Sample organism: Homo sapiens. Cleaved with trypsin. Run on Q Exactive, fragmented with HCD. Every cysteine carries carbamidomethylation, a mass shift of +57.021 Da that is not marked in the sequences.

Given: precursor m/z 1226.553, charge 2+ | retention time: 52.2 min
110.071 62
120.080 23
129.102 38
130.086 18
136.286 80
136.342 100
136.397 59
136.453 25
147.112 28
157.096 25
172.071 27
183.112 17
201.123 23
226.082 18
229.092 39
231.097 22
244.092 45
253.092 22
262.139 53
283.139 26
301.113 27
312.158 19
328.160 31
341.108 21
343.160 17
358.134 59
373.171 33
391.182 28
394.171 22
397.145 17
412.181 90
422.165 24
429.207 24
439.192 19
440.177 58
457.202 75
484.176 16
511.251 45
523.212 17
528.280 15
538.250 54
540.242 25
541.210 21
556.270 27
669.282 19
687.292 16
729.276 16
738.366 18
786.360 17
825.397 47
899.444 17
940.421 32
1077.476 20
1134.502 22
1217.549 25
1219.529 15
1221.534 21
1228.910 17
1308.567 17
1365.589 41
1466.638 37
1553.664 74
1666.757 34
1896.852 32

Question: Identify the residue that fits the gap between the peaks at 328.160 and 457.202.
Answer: The separation is 129.042, consistent with glutamate (E) at residue mass 129.043.

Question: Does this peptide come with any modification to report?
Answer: Modifications to report: none.

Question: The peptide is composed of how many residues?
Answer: It has 24 residues.

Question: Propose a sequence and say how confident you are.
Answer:
* VGGNEVTELSTGSSGHDSSLFEDK	firm

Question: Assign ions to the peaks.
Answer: b5 at 457.202 | y15 at 1553.664 | imm. H at 110.071 | int GGNE at 358.134 | b5-NH3 at 440.177 | y4 at 538.250 | y2 at 262.139 | y7 at 825.397 | int NE at 244.092 | y13 at 1365.589 | int GGN at 229.092 | a2 at 129.102 | y14 at 1466.638 | y16 at 1666.757 | y3-H2O at 373.171 | y8 at 940.421 | y18 at 1896.852 | b4 at 328.160 | y1 at 147.112 | y3 at 391.182 | int GN at 172.071 | int GNE at 301.113 | b6 at 556.270 | b2 at 157.096 | parent-H2O²⁺ at 1217.549 | a5 at 429.207 | int VT at 201.123 | imm. F at 120.080 | int HD at 253.092 | y10 at 1134.502 | int TE at 231.097 | y11 at 1221.534 | y9 at 1077.476 | b5-H2O at 439.192 | y6 at 738.366 | int NE-H2O at 226.082 | y1-NH3 at 130.086 | int SGHD at 397.145 | int NEV at 343.160 | b8 at 786.360 | b9 at 899.444 | y12 at 1308.567 | int VT-H2O at 183.112 | a6 at 528.280

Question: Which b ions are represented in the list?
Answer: b2, b4, b5, b6, b8 and b9.

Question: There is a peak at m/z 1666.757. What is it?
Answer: m/z 1666.757, ion y16, the last 16 residues (LSTGSSGHDSSLFEDK), charge 1+.

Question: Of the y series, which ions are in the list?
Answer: y1, y2, y3, y4, y6, y7, y8, y9, y10, y11, y12, y13, y14, y15, y16 and y18.

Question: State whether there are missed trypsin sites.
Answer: Missed sites: 0.